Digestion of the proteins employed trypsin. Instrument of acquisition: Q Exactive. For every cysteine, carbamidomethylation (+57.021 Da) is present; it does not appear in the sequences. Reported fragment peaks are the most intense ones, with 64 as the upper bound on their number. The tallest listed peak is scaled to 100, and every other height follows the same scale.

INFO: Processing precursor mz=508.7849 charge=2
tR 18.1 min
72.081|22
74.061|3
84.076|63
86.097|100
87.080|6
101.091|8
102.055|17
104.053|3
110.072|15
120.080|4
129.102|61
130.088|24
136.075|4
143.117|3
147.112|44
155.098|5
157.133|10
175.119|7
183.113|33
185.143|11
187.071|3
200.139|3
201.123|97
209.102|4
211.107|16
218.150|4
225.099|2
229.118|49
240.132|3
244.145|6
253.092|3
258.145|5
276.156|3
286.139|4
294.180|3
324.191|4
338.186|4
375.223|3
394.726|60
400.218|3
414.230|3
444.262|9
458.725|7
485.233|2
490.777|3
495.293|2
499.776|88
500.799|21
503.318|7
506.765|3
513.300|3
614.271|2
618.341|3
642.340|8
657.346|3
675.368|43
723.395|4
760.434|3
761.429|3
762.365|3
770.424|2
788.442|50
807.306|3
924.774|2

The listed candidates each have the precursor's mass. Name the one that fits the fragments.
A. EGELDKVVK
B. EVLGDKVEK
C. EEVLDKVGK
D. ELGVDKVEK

EVLGDKVEK, labeled B. Count the b and y ions that match: 3 for A, 12 for B, 2 for C and 7 for D.

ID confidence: 0.99
Ion assignments: immonium V = 72.08, immonium L/I = 86.10, a1 = 102.06, y1-H2O = 129.10, y1-NH3 = 130.09, y1 = 147.11, a2 = 201.12, b2-H2O = 211.11, b2 = 229.12, y2-H2O = 258.15, y2 = 276.16, int. LGD = 286.14, b3-H2O = 324.19, y6++ = 338.19, y3 = 375.22, y7++ = 394.73, int. GDKV = 400.22, int. LGDK = 414.23, y8++ = 444.26, precursor-H2O++ = 499.78, y4 = 503.32, y5 = 618.34, b6 = 642.34, y6-H2O = 657.35, y6 = 675.37, b7-H2O = 723.40, y7 = 788.44